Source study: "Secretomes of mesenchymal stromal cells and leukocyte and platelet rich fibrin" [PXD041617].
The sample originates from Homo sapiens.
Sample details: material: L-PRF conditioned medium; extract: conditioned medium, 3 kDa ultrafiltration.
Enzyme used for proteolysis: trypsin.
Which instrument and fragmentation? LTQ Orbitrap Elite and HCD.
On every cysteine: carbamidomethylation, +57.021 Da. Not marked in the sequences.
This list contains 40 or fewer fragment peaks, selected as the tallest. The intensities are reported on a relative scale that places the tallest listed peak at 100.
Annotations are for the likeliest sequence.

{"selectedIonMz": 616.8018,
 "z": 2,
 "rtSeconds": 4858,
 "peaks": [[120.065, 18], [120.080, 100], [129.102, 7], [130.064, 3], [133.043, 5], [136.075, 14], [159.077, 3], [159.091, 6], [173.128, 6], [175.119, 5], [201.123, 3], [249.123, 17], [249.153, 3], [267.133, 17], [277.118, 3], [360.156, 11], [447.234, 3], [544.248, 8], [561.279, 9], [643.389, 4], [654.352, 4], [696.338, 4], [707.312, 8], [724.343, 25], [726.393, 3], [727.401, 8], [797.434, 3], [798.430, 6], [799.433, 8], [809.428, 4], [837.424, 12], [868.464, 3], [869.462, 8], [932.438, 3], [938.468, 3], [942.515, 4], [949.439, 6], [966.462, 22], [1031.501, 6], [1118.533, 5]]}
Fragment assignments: y1+ (120.065), y2+ (267.133), b4+ (447.234), b5+ (561.279), b6+ (724.343), b7+ (837.424), b8+ (966.462), y2-H2O+ (249.123), b5-NH3+ (544.248), b6-NH3+ (707.312), b8-NH3+ (949.439), a7+ (809.428), a8+ (938.468), internal EF (277.118), immonium F (120.080), immonium Y (136.075)
ID: KGNFNYIEFT (0.99)
Modified residues: none | Elemental formula: C58H81N13O17 | Calculated mass: 1231.5873 Da | Precursor mass error: +1.4 ppm | Share of listed intensity explained: 69% | Neutral mass: 1231.589 Da | Order not shown by the fragments: K1-F4